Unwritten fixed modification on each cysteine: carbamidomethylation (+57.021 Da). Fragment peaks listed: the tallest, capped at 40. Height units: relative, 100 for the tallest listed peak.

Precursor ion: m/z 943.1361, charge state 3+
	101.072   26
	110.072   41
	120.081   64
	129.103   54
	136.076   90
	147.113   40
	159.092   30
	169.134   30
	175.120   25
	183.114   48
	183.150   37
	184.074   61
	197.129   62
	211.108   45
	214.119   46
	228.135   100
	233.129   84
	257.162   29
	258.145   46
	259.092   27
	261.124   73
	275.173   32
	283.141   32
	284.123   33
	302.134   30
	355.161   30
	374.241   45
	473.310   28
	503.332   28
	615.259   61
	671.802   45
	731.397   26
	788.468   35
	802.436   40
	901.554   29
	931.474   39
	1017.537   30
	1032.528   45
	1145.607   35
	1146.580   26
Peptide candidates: none found
Measured neutral mass: 2826.386 Da

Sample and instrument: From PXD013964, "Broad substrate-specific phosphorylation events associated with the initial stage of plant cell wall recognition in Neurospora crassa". Organism of origin: Neurospora crassa. Sample details: strain: FGSC 2489; genotype: wild type; medium: Vogel's salts, pre-grown on 2% sucrose; treatment: cellobiose; dose: 0.5%; time: 2 minute. Enzyme used for proteolysis: trypsin. Instrument of acquisition: Q Exactive.